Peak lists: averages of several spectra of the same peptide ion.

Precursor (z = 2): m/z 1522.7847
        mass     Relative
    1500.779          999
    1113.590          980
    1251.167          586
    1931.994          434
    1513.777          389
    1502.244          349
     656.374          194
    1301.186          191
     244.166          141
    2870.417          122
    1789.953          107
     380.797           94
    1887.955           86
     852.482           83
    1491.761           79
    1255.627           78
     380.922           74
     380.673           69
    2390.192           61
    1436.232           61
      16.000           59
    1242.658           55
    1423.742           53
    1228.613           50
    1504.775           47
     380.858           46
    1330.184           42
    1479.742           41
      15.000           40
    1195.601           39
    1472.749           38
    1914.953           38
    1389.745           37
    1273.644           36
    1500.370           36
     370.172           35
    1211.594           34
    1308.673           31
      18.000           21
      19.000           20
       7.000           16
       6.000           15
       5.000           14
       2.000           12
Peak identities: 656.374: y6 | 1113.590: y11 | 1228.613: y12 | 1789.953: y17 | 1251.167: y23++ | 1308.673: y24++ | 1423.742: y26++ | 1255.627: b11 | 1931.994: b17 | 2870.417: b27 | 370.172: y3-NH3 | 1211.594: y12-NH3 | 1242.658: y23-NH3++ | 1472.749: b13-NH3 | 1914.953: b17-NH3 | 1513.777: parent-H2O++
Top candidate: TPVMDALWANRPHTLIDASGLEVGLPDR
Reliability: good, 90%
Modified residues: none; Theoretical neutral mass: 3043.5549 Da; Protein match: 2,3-bisphosphoglycerate-independent phosphoglycerate mutase (gpmI, P37689); Species: Escherichia coli

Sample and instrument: Sample origin: Escherichia coli. The data were collected using HCD fragmentation.